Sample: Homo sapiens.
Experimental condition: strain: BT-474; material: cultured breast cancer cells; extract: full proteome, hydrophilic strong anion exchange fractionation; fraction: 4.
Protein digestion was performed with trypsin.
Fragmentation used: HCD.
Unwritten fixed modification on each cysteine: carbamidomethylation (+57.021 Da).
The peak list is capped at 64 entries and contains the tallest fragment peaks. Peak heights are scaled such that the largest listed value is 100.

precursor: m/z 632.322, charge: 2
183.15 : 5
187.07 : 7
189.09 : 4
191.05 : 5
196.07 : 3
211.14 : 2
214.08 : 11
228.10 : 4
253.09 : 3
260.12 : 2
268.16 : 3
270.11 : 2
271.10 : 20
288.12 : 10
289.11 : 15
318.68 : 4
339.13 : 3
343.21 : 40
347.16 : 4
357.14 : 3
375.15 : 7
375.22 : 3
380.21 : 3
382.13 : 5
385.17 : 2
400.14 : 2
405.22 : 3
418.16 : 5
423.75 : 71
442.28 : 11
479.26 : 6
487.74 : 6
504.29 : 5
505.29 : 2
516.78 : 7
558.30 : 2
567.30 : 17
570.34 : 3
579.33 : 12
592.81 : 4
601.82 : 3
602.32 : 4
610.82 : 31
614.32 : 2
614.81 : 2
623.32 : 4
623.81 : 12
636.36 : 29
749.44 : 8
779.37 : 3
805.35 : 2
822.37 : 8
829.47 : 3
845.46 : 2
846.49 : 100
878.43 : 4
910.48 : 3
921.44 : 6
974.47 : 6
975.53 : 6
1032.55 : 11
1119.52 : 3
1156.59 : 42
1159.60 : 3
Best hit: [Carbamyl]-STGEPLGHVPAR 99%
Chemical formula: C53H86N18O18
Calculated monoisotopic mass: 1262.6367 Da
Bonds covered: 9 of 11
Source protein: Lipoma-preferred partner (LPP, Q93052)
Protein positions: 11-22
Precursor neutral mass: 1262.629 Da
Stretches of unproven order: P10-R12
Peak identities:
183.15 : 5 [int(PL-CO)]
187.07 : 7 [int(GE)]
189.09 : 4 [unknown]
191.05 : 5 [unknown]
196.07 : 3 [unknown]
211.14 : 2 [int(PL)]
214.08 : 11 [b2-H2O]
228.10 : 4 [unknown]
253.09 : 3 [unknown]
260.12 : 2 [unknown]
268.16 : 3 [int(PLG)]
270.11 : 2 [int(TGE-H2O)]
271.10 : 20 [b3-H2O]
288.12 : 10 [int(TGE)]
289.11 : 15 [b3]
318.68 : 4 [y6++]
339.13 : 3 [unknown]
343.21 : 40 [y3]
347.16 : 4 [unknown]
357.14 : 3 [unknown]
375.15 : 7 [unknown]
375.22 : 3 [y7++]
380.21 : 3 [unknown]
382.13 : 5 [unknown]
385.17 : 2 [int(TGEP)]
400.14 : 2 [b4-H2O]
405.22 : 3 [int(PLGH)]
418.16 : 5 [b4]
423.75 : 71 [y8++]
442.28 : 11 [y4]
479.26 : 6 [y9-H2O++]
487.74 : 6 [unknown]
504.29 : 5 [int(PLGHV)]
505.29 : 2 [unknown]
516.78 : 7 [y10++]
558.30 : 2 [y11-H2O++]
567.30 : 17 [y11++]
570.34 : 3 [unknown]
579.33 : 12 [y5]
592.81 : 4 [unknown]
601.82 : 3 [unknown]
602.32 : 4 [unknown]
610.82 : 31 [unknown]
614.32 : 2 [unknown]
614.81 : 2 [unknown]
623.32 : 4 [precursor-H2O++]
623.81 : 12 [precursor-NH3++]
636.36 : 29 [y6]
749.44 : 8 [y7]
779.37 : 3 [unknown]
805.35 : 2 [unknown]
822.37 : 8 [b8]
829.47 : 3 [y8-NH3]
845.46 : 2 [unknown]
846.49 : 100 [y8]
878.43 : 4 [unknown]
910.48 : 3 [unknown]
921.44 : 6 [b9]
974.47 : 6 [unknown]
975.53 : 6 [y9]
1032.55 : 11 [y10]
1119.52 : 3 [unknown]
1156.59 : 42 [unknown]
1159.60 : 3 [unknown]